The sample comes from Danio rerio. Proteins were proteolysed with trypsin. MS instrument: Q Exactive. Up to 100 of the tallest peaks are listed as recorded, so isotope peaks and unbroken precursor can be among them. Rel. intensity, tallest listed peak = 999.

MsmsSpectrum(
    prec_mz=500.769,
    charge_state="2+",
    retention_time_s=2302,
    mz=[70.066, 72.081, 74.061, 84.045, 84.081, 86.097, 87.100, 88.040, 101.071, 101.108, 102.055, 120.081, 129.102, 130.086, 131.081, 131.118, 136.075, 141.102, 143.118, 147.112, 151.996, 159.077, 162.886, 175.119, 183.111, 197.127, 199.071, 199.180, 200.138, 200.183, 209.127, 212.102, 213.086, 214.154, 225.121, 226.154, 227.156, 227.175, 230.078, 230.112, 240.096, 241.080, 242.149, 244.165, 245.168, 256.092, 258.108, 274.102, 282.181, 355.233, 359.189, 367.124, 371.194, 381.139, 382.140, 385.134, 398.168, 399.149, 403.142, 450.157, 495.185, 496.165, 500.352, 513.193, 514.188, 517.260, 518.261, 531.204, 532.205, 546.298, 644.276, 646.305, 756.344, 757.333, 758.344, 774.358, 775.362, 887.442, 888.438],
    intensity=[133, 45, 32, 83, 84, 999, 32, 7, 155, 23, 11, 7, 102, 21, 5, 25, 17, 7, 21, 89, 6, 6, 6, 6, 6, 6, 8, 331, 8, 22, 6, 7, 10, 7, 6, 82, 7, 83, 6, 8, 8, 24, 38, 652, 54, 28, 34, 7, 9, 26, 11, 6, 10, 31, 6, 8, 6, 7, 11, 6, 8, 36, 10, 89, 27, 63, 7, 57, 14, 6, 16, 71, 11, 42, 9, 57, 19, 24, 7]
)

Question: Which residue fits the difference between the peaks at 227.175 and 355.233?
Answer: Between the peaks lies a gap of 128.058, matching glutamine (Q), for which the residue mass is 128.059.

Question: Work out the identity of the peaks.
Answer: {"70.066": "immonium P", "74.061": "immonium T", "84.045": "immonium E-H2O", "84.081": "immonium K-NH3", "86.097": "immonium L/I", "87.100": "immonium L/I M+1", "88.040": "immonium D", "101.071": "immonium Q", "101.108": "immonium K", "102.055": "immonium E", "129.102": "y1-H2O", "130.086": "y1-NH3", "131.081": "internal-GT-CO", "147.112": "y1", "159.077": "internal-GT", "199.180": "a2", "200.183": "a2 M+1", "213.086": "internal-DP", "214.154": "internal-LQ-CO", "226.154": "y2-H2O", "227.156": "y2-H2O M+1", "227.175": "b2", "230.112": "internal-QE-CO", "240.096": "internal-QE-H2O", "242.149": "internal-LQ", "244.165": "y2", "245.168": "y2 M+1", "256.092": "internal-GTD-H2O", "258.108": "internal-QE", "274.102": "internal-GTD", "355.233": "b3", "359.189": "y3", "371.194": "internal-LQE", "403.142": "internal-EGTD", "517.260": "y5", "518.261": "y5 M+1", "646.305": "y6", "756.344": "y7-H2O", "757.333": "y7-NH3", "774.358": "y7", "775.362": "y7 M+1", "887.442": "y8", "888.438": "y8 M+1"}

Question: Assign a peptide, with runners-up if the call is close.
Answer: ILQEGTDPK
Estimated confidence: 99%

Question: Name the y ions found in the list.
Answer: y1, y2, y3, y5, y6, y7 and y8.

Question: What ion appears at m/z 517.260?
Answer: Ion: y5. m/z: 517.260. Corresponds to the last 5 residues (GTDPK), charge 1+.

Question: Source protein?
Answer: Trifunctional enzyme subunit alpha, mitochondrial (hadhab, A3KMH5), residues 561 to 569.